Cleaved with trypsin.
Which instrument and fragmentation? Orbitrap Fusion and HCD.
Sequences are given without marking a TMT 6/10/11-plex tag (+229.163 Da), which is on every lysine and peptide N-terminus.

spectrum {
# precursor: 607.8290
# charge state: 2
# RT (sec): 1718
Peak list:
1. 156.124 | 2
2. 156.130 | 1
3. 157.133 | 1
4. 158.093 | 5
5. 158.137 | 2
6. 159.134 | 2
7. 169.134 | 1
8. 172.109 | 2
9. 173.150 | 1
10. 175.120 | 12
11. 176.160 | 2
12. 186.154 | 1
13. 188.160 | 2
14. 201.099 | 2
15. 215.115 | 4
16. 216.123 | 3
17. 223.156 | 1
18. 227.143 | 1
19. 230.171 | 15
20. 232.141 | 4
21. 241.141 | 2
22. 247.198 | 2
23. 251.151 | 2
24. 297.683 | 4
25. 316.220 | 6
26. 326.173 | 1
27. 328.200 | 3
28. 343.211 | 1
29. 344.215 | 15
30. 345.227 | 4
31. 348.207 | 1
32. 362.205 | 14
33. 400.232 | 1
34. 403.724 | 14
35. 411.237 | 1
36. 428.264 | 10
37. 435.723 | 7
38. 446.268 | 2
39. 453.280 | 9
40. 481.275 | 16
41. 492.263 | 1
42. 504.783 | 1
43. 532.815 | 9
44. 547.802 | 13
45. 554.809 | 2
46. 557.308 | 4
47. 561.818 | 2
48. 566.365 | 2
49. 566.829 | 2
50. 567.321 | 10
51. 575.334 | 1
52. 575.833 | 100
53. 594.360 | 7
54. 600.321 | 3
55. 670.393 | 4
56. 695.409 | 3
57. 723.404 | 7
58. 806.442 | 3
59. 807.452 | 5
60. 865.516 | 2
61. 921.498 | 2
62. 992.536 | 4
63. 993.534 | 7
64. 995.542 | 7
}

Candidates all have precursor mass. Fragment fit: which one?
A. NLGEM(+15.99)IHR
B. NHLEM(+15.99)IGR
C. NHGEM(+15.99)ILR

B

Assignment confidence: very strong, 99%
Peak identities: 175.12 is y1, 232.14 is y2, 345.23 is y3, 492.26 is y4, 344.22 is b1, 481.28 is b2, 594.36 is b3, 723.40 is b4, 362.21 is b4(2+), 435.72 is b5(2+), 158.09 is y1-NH3, 215.12 is y2-NH3, 328.20 is y3-NH3, 428.26 is y4-CH4SO, 557.31 is y5-CH4SO, 670.39 is y6-CH4SO, 807.45 is y7-CH4SO, 806.44 is b5-CH4SO, 316.22 is a1, 453.28 is a2, 566.37 is a3, 695.41 is a4, 575.83 is precursor-CH4SO(2+), 230.17 is cleaved tag